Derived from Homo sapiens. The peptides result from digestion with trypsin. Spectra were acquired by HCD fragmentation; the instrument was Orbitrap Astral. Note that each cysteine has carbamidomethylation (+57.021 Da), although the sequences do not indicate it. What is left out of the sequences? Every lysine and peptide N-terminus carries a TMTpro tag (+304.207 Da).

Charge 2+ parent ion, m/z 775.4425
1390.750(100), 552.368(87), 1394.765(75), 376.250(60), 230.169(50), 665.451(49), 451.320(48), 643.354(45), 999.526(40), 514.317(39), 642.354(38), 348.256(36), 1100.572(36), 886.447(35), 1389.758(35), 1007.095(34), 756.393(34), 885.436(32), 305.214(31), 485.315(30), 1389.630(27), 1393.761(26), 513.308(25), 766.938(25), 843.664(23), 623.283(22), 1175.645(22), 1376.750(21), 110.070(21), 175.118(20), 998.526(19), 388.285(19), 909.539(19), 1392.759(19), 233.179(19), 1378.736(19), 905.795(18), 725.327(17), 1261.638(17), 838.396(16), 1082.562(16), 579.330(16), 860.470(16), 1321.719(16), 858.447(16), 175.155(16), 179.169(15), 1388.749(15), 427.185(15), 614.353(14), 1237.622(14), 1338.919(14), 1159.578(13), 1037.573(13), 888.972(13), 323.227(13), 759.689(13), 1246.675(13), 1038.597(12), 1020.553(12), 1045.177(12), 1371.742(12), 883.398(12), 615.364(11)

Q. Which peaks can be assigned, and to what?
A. {"110.070": "imm. H", "305.214": "whole tag", "348.256": "a1+", "376.250": "b1+", "451.320": "y1+", "485.315": "a2+", "513.308": "b2+", "552.368": "y2+", "614.353": "a3+", "642.354": "b3+", "665.451": "y3+", "756.393": "b4+", "766.938": "precursor-NH3++", "885.436": "b5+", "886.447": "b5+ 13C", "998.526": "b6+", "1020.553": "y6-NH3+", "1037.573": "y6+"}

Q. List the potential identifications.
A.
  AHENEITK	high